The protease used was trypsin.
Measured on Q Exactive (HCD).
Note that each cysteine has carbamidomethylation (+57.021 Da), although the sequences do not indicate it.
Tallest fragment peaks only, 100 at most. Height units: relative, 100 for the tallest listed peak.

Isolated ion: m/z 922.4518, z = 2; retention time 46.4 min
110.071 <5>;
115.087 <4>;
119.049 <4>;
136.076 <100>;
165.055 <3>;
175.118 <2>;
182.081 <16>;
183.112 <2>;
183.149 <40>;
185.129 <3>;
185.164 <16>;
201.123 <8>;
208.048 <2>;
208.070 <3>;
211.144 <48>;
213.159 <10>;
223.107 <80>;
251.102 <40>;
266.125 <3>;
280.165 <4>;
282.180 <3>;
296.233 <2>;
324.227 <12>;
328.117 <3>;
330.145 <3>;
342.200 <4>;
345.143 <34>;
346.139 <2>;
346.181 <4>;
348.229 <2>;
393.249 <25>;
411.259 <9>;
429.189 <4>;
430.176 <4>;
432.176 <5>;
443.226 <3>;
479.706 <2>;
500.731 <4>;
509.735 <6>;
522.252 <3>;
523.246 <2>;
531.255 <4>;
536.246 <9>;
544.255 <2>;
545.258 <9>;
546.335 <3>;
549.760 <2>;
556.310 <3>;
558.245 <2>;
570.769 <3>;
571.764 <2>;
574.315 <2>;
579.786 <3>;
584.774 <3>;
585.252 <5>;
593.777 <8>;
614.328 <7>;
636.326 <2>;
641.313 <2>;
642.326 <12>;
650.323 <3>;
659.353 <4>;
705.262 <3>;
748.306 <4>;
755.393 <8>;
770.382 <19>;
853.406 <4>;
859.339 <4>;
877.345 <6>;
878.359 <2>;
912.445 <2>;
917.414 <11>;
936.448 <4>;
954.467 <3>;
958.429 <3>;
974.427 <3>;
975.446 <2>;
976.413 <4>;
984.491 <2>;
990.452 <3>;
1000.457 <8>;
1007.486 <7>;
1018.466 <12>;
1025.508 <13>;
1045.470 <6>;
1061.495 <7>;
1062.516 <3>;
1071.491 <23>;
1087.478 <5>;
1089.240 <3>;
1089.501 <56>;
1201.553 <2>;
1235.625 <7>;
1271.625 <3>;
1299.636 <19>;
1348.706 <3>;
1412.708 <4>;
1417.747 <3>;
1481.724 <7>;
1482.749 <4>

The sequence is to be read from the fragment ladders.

Precursor m/z 922.4518 at 2+ works out to 1842.889 Da neutral mass.

y series, C-terminal residue first, counted from water plus a proton (19.018):
y1 182.081: +163.063 = Y
y2 345.143: +163.062 = Y
y3 432.176: +87.033 = S
y4 545.258: +113.082 = L/I
y6 755.393: +210.135 = possibly L/I + P
From the final y ion to the full peptide (MH+): 1088.50 = residues not identified by this step

b ions: N-terminus first, starting mass one proton (1.007):
b2 213.159: +212.152 = possibly L/I + V
b3 342.200: +129.041 = E
b5 642.326: +300.126 = possibly H + Y, or N + W
b6 770.382: +128.056 = Q
b7 917.414: +147.032 = M(+15.99)
b8 1018.466: +101.052 = T
b9 1089.501: +71.035 = A
b11 1299.636: +210.135 = possibly L/I + P
b12 1412.708: +113.072 = L/I
Delta mass, final b ion to full peptide (MH+ minus water): 413.18 = residues not identified by this step

From these steps alone: [212.152]E[300.126]QM[Oxidation]TA[210.135]LSYY. I and L are not distinguished.

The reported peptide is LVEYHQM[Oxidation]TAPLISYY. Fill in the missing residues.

LV weighs 212.152, for the gap of 212.152.
YH weighs 300.122, for the gap of 300.126.
PL weighs 210.137, for the gap of 210.135.
Peptide mass: 1842.886 Da (calculated).

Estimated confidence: 0.99
Annotation: immonium H 110.071, immonium Y 136.076, y1 182.081, internal IS-H2O 183.112, internal PL-CO 183.149, a2 185.164, internal IS 201.123, internal PL 211.144, b2 213.159, internal SY-CO 223.107, internal SY 251.102, internal HQ 266.125, internal APL 282.180, internal PLI 324.227, b3 342.200, y2 345.143, internal PLIS 411.259, internal YHQ 429.189, y3 432.176, b8-H2O++ 500.731, b8++ 509.735, b9-H2O++ 536.246, y4 545.258, b10-H2O++ 584.774, b10++ 593.777, a5 614.328, b11-H2O++ 641.313, b5 642.326, b11++ 650.323, y6 755.393, b6 770.382, b7 917.414, b8-CH4SO 954.467, b8-H2O 1000.457, b8 1018.466, b9-CH4SO 1025.508, b9-H2O 1071.491, b9 1089.501, b11 1299.636, b12 1412.708, b13-H2O 1481.724